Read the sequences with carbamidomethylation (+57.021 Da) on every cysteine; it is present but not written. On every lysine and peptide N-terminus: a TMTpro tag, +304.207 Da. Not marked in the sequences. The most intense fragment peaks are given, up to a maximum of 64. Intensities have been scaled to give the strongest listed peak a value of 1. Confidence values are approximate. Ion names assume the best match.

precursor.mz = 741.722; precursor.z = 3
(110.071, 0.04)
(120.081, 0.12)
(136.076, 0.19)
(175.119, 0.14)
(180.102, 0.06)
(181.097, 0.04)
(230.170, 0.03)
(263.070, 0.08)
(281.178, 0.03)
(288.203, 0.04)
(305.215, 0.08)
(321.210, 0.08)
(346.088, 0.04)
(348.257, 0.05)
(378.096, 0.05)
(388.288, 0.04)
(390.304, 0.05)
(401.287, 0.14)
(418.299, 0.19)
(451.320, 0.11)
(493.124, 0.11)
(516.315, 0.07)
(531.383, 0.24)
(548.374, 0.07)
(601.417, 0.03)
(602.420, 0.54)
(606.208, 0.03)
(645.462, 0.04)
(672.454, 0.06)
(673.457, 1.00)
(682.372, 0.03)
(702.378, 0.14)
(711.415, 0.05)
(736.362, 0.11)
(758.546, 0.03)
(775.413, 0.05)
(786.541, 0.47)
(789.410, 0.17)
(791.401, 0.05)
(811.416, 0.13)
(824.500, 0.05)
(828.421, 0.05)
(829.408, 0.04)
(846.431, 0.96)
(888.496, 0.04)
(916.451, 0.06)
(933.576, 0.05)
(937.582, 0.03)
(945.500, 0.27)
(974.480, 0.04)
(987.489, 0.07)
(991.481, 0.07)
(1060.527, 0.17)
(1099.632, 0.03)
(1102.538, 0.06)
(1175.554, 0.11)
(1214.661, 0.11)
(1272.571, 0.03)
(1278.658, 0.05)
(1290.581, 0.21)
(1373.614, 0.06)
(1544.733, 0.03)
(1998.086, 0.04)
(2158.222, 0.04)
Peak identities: 175.119 = y1, 263.070 = internal M[+15.9949]D, 288.203 = y2, 305.215 = tag ion, 346.088 = internal DDD, 378.096 = internal M[+15.9949]DD, 390.304 = a1, 401.287 = y3, 418.299 = b1, 493.124 = internal M[+15.9949]DDD, 516.315 = y4, 531.383 = b2, 602.420 = b3, 645.462 = a4, 673.457 = b4, 702.378 = y6, 758.546 = a5, 786.541 = b5, 789.410 = y7, 828.421 = y8-H2O, 829.408 = y8-NH3, 846.431 = y8, 933.576 = b6, 945.500 = y9, 1060.527 = y10, 1099.632 = b8-CH4SO, 1175.554 = y11, 1214.661 = b9-CH4SO, 1272.571 = y12-H2O, 1278.658 = b9, 1290.581 = y12, 1373.614 = y13-CH4SO
Hits:
  LLAALM[+15.9949]DDDVGSGEDLLR - 99%
Modified residues: oxidation on M6
Monoisotopic mass: 2222.1425 Da
Share of listed intensity explained: 75%
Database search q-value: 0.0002

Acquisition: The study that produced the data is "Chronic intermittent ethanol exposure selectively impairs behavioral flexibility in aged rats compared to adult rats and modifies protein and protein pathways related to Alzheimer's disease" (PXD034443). Organism of origin: Rattus norvegicus. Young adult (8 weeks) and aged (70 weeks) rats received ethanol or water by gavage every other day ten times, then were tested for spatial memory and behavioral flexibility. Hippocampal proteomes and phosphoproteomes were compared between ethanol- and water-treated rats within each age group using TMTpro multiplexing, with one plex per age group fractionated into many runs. Experimental condition: material: hippocampus; time: aged (70 weeks old at start); tmt mix: ethanol gavage and water gavage rats; fraction: 23. Cleavage enzyme: trypsin. The peptides were measured on Q Exactive HF.